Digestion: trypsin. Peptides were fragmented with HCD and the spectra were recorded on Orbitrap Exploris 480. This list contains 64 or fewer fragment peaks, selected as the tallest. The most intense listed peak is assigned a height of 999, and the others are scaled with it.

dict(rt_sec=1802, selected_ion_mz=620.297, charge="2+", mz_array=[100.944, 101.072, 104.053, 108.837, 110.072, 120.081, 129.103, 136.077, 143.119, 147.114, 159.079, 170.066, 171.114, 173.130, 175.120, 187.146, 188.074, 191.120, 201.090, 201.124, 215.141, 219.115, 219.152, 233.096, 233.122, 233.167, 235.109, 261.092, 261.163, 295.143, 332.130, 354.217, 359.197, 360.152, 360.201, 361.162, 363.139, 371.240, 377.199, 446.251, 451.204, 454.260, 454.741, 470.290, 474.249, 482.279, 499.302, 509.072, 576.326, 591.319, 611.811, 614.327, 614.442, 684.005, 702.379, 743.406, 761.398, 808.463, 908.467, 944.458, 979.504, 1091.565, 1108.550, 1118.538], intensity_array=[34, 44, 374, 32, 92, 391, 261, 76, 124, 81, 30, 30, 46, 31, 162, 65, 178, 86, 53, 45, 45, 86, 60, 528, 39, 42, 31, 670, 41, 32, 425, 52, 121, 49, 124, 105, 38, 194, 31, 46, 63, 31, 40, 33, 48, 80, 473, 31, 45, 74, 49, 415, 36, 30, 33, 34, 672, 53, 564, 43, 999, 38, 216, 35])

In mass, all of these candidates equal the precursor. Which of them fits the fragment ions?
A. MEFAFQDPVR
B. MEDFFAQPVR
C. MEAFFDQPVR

Answer: C

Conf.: 99%
Annotation:
175.120 → y1
371.240 → y3
499.302 → y4
614.327 → y5
761.398 → y6
908.467 → y7
454.741 → y7++
979.504 → y8
1108.550 → y9
261.092 → b2
332.130 → b3
354.217 → y3-NH3
482.279 → y4-NH3
233.096 → a2
191.120 → internal-AF-CO
201.090 → internal-EA
219.115 → internal-AF
295.143 → internal-FF
101.072 → imm(Q)
104.053 → imm(M)
120.081 → imm(F)